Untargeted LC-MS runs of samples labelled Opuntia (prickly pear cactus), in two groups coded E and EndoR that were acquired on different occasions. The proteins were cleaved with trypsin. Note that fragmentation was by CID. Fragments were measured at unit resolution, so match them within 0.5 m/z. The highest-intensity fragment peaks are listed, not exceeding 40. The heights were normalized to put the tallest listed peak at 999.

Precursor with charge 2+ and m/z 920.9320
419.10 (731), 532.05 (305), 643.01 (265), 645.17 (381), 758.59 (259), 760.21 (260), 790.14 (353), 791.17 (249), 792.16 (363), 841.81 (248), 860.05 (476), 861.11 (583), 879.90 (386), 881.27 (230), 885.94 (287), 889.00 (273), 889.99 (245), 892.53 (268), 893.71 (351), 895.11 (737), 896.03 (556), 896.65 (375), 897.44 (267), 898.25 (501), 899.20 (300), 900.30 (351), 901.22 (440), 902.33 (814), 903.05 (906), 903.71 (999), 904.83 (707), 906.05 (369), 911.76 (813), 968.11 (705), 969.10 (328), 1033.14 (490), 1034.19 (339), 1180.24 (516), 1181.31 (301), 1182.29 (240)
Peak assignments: 419.10: y4, 645.17: y6, 760.21: y7, 861.11: y8, 1033.14: y10, 1180.24: y11, 841.81: y17²⁺, 643.01: b8-H2O, 532.05: y5 or b7, 911.76: prec-H2O²⁺, 1034.19: y10 13C, 1181.31: y11 13C
Peptide matches:
* TGGTSGAEFDGTDLIGNTK (90%)
Molecular formula: C76H121N21O32
Precursor error: +0.4 ppm
Explained intensity: 30%
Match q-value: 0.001
Neutral mass: 1839.849 Da
Order not shown by the fragments: T1-G2, G3-E8, D10-G11, G16-K19